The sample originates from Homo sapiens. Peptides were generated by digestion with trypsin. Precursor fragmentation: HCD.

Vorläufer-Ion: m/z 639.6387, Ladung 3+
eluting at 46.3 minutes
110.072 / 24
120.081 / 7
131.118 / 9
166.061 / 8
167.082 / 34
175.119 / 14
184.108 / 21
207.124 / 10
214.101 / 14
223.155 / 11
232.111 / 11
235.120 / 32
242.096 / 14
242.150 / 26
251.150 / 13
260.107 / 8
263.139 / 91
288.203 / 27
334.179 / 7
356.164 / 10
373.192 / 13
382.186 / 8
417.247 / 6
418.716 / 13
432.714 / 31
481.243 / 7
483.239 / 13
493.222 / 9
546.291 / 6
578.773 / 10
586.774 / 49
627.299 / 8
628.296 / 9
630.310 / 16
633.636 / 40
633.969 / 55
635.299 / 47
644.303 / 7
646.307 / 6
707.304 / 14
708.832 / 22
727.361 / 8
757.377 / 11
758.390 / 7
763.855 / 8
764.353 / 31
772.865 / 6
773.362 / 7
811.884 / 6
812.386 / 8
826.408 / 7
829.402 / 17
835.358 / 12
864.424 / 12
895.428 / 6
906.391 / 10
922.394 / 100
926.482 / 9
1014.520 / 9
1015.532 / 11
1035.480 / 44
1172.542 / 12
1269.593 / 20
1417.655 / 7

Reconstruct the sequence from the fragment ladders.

From precursor m/z 639.6387 and charge 3+, the neutral mass comes to 1915.894 Da.

From the C-terminus, the y series, with water plus one proton (19.018) as its origin:
y1 175.119: +156.101 = R
y2 288.203: +113.084 = L/I
y3 417.247: +129.044 = E
y4 546.291: +129.044 = E
y6 835.358: +289.067 = possibly C(+57.02) + E (order not shown)
y7 922.394: +87.036 = S
y8 1035.480: +113.086 = L/I
y9 1172.542: +137.062 = H
y10 1269.593: +97.051 = P
Subtracting the last y ion from MH+: 647.31 = a gap of unknown composition

b ions, from the N-terminus, starting at a proton (1.007):
b2 260.107: +259.100 = possibly C(+57.02) + V, or M + Q (order not shown)
b3 373.192: +113.085 = L/I

Joining the ladders at b 373.192 and y 1269.593: 275.12 = possibly F + Q, or K + M(+15.99) (order not shown)

These singly charged ions give only part of the sequence: [gap 259.100]L[gap 275.12]PHLS[gap 289.067]EELR. Each L may be isoleucine.

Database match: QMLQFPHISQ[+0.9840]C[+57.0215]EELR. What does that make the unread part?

259.100 Da is QM, whose residues add up to 259.099.
275.12 Da is QF, whose residues add up to 275.127.
289.067 Da is Q[+0.9840]C[+57.0215], whose residues add up to 289.073.
Calculated mass 1915.892 Da; observed 1915.894 Da.

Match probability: 0.99
Fragment matches: 110.07 [H immonium] | 120.08 [F immonium] | 175.12 [y1] | 207.12 [internal-PH-CO] | 223.16 [internal-HI-CO] | 232.11 [a2] | 235.12 [internal-PH] | 242.10 [b2-H2O] | 242.15 [internal-LQ] | 251.15 [internal-HI] | 260.11 [b2] | 288.20 [y2] | 356.16 [b3-NH3] | 373.19 [b3] | 382.19 [internal-FPH] | 417.25 [y3] | 432.71 [b7-H2O²⁺] | 483.24 [b4-H2O] | 546.29 [y4] | 586.77 [y9²⁺] | 630.31 [b5-H2O] | 633.64 [prec-H2O³⁺] | 633.97 [prec-NH3³⁺] | 635.30 [y10²⁺] | 708.83 [y11²⁺] | 727.36 [b6-H2O] | 763.86 [y12-H2O²⁺] | 764.35 [y12-NH3²⁺] | 772.87 [y12²⁺] | 773.36 [y12²⁺ 13C] | 829.40 [y13²⁺] | 835.36 [y6] | 864.42 [b7-H2O] | 922.39 [y7] | 1035.48 [y8] | 1172.54 [y9] | 1269.59 [y10]